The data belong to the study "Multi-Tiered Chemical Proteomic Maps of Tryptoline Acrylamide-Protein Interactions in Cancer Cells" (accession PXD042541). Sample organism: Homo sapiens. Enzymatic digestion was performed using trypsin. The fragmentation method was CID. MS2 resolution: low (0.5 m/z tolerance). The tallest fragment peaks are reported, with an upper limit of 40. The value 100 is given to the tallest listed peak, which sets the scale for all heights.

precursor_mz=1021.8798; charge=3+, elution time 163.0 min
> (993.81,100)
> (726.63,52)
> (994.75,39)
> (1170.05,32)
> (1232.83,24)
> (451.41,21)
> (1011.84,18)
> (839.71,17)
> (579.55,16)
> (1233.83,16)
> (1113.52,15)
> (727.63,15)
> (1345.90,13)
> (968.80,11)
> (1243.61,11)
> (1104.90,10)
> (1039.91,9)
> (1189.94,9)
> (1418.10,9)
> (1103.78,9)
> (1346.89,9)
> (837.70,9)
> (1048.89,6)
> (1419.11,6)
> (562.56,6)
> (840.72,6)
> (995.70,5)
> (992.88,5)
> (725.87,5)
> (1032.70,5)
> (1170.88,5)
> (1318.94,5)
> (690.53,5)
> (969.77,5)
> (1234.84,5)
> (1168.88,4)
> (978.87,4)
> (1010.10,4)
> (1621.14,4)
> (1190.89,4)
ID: [+304.2071]-AVTNFGVPVEVFDSEEAEIFQK[+304.2071] 0.99
Calculated monoisotopic mass: 3062.6098 Da; Bond coverage: 13 of 21; Observed mass: 3062.618 Da; Order not shown by the fragments: A1-N4, G6-V7, P8-V9, F12-E15
Assignments:
* 451.41 = y_1+
* 562.56 = y_2-NH3+
* 579.55 = y_2+
* 690.53 = b_4+
* 726.63 = y_3+
* 727.63 = y_3+ isotope
* 837.70 = b_5+
* 839.71 = y_4+
* 968.80 = y_5+
* 969.77 = y_5+ isotope
* 978.87 = y_14-H2O++
* 993.81 = b_7+
* 994.75 = b_7+ isotope
* 1039.91 = y_6+
* 1048.89 = b_17++
* 1113.52 = b_18++
* 1168.88 = y_7+
* 1170.05 = b_19++
* 1189.94 = b_9+
* 1190.89 = b_9+ isotope
* 1243.61 = b_20++
* 1318.94 = b_10+
* 1418.10 = b_11+
* 1419.11 = b_11+ isotope